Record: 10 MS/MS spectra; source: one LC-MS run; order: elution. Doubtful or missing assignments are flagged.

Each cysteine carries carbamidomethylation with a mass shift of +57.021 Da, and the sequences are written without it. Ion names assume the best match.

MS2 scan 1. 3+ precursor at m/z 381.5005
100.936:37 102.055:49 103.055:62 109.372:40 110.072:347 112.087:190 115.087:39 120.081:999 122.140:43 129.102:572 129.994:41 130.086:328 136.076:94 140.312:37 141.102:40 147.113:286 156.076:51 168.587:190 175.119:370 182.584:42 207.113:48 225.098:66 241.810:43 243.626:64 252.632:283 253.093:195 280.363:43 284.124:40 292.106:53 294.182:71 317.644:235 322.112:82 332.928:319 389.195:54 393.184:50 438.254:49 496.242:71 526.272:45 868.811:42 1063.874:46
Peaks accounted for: none made
Proposed peptide: not identified
Measured neutral mass: 1141.480 Da

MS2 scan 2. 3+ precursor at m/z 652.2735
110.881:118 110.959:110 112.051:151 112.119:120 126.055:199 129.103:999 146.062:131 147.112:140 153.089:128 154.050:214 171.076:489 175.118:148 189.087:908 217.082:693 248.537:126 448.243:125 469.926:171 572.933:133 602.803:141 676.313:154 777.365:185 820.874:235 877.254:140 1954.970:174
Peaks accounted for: none made
Proposed peptide: no reliable match
Measured neutral mass: 1953.799 Da

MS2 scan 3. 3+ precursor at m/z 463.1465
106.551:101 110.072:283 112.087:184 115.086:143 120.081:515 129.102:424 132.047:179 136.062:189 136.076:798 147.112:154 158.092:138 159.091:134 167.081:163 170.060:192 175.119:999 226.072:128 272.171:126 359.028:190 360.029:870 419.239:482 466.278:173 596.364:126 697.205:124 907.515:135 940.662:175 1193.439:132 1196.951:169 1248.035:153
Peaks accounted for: none made
Proposed peptide: no peptide assigned
Measured neutral mass: 1386.418 Da

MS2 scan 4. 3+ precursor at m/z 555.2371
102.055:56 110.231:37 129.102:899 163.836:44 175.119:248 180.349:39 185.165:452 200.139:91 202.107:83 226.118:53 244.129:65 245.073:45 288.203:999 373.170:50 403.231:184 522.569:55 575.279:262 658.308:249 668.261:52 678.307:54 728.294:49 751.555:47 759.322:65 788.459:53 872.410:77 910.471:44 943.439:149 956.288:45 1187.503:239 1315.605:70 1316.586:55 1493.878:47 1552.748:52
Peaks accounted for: 175.119: y1, 288.203: y2, 244.129: b2, 226.118: b2-H2O, 759.322: b6-NH3, 522.569: prec-H3PO4 3+
Proposed peptide: KDVCSWS[Phospho]TGM[Oxidation]QLR, very low; alternatively KDVCSWST[Phospho]GM[Oxidation]QLR, very low; alternatively KDVCS[Phospho]WSTGM[Oxidation]QLR, very low
These differ only in where the modification sits.
Measured neutral mass: 1662.689 Da

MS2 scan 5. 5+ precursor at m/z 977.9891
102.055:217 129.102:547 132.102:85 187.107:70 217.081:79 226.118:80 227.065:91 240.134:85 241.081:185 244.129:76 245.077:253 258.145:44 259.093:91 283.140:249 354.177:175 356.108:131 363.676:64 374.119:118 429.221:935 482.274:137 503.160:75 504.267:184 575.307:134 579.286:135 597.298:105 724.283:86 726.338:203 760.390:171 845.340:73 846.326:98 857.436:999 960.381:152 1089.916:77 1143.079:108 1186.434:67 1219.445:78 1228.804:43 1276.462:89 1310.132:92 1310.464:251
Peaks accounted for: none made
Proposed peptide: unidentified
Measured neutral mass: 4884.909 Da

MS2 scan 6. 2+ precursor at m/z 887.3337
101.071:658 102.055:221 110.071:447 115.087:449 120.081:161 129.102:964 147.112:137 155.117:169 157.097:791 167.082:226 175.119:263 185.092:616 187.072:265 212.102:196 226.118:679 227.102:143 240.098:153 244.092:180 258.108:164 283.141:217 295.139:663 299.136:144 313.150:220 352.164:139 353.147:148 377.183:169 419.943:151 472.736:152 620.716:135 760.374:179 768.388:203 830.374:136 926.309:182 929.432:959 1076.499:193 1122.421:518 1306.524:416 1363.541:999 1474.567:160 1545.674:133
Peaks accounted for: none made
Proposed peptide: unidentified
Measured neutral mass: 1772.653 Da

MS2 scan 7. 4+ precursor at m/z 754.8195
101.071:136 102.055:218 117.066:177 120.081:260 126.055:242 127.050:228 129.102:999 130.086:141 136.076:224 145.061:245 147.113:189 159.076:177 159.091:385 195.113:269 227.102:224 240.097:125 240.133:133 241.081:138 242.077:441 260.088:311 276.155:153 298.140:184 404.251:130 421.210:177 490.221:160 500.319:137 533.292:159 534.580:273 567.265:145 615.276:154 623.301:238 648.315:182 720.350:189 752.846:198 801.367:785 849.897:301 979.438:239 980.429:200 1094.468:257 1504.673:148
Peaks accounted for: none made
Proposed peptide: unknown
Measured neutral mass: 3015.249 Da

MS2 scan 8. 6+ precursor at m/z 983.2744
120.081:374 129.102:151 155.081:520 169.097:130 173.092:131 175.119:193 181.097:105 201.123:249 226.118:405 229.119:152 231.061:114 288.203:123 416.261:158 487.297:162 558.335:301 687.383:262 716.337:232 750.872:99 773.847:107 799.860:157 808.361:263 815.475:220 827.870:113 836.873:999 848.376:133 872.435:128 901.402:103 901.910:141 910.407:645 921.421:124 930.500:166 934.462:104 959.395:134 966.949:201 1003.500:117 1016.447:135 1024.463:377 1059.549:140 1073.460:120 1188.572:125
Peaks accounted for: none made
Proposed peptide: no confident match
Measured neutral mass: 5893.603 Da

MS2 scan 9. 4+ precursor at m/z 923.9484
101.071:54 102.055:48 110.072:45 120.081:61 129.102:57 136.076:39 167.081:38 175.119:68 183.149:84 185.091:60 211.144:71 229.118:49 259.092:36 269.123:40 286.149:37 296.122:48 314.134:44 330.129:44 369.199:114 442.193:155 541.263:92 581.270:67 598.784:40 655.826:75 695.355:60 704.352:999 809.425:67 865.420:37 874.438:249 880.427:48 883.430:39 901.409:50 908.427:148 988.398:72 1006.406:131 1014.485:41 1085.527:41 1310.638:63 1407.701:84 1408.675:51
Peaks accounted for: none made
Proposed peptide: unassigned
Measured neutral mass: 3691.764 Da

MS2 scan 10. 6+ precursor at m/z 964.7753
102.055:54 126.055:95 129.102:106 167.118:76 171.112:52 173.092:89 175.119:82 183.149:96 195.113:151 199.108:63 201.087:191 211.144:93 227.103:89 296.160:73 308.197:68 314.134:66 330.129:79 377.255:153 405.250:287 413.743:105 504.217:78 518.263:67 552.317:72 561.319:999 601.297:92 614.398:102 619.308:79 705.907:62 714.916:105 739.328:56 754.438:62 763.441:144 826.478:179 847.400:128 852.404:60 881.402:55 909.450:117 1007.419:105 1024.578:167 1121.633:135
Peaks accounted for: none made
Proposed peptide: unassigned
Measured neutral mass: 5782.608 Da

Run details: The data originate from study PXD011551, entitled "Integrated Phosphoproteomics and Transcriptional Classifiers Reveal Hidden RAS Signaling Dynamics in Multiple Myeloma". The origin of the sample is Homo sapiens. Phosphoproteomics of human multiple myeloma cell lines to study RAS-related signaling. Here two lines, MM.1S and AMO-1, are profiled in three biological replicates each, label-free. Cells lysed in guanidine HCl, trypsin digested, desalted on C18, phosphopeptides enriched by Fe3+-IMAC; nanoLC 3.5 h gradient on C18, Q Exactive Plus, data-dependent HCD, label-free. Sample details: health: multiple myeloma; strain: MM.1S; extract: phosphopeptide enrichment (Fe3+-IMAC). Protease used: trypsin. Acquisition: HCD on Q Exactive Plus.